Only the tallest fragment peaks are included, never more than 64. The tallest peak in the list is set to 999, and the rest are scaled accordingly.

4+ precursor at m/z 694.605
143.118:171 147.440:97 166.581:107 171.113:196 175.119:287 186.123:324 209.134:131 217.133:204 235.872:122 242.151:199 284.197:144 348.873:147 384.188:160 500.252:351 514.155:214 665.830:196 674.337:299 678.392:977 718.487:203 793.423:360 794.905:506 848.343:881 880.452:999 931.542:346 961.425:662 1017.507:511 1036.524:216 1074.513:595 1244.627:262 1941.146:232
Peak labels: 175.12 = y_1; 678.39 = y_6; 793.42 = y_7; 880.45 = y_8; 1017.51 = y_9; 674.34 = y_13 2+; 794.91 = y_16 2+; 848.34 = b_8; 961.43 = b_9; 1074.51 = b_10; 1244.63 = b_12; 500.25 = y_9-H2O 2+; 665.83 = y_13-NH3 2+; 143.12 = internal LG-CO; 171.11 = internal LG; 242.15 = internal GLA; 284.20 = internal LLG
Best candidate: KDAMTEGDILLGLASSGVHSN(+0.98)GFSLVR - good
Modifications: deamidation on N21
Monoisotopic mass: 2774.3909 Da
Share of listed intensity explained: 75%
Backbone bonds with an ion: 11 of 26
Precursor neutral mass: 2774.391 Da
Residues whose order the peaks leave open: K1-D8, L13-A14, S15-V18, G22-V26

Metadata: The sample comes from Madurella mycetomatis. Experimental condition: strain: MM55; material: mycelia; treatment: iron limitation; time: 7 days; medium: iron-deplete yeast nitrogen base with glucose and glutamine, pH 6.5; extract: SDS lysate, FASP tryptic digest. Enzyme used for proteolysis: trypsin. The fragmentation method was HCD, and the measurements were made on Q Exactive.